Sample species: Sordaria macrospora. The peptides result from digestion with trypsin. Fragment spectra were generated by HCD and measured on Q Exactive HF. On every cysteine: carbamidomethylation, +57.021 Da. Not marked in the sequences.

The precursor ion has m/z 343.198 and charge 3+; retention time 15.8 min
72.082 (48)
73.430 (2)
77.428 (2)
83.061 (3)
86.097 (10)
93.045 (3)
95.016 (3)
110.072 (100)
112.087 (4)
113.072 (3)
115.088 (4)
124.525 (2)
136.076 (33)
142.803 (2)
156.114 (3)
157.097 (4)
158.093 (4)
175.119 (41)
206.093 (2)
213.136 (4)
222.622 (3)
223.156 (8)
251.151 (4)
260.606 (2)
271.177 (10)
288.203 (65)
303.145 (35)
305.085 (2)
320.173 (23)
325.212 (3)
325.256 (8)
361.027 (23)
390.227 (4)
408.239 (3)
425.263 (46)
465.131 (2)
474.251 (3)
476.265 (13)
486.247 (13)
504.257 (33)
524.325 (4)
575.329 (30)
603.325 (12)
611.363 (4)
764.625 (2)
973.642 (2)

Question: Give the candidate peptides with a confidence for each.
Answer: {"YRPSVHLR": "99%"}

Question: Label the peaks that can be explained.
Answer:
110.072	H immonium
288.203	y2
72.082	V immonium
425.263	y3
175.119	y1
303.145	b2-NH3
136.076	Y immonium
504.257	b4
575.329	a5
320.173	b2
476.265	a4
486.247	b4-H2O
603.325	b5
271.177	y2-NH3
86.097	L/I immonium
223.156	HL-CO internal
158.093	y1-NH3
251.151	HL internal
611.363	y5
112.087	R-NH3 immonium
213.136	y3²⁺
408.239	y3-NH3

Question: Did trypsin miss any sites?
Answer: No, none.

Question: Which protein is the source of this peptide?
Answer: 3-hydroxybutyryl-CoA dehydrogenase (SMACR_07053, A0A8S8ZZ37), residues 289 to 296.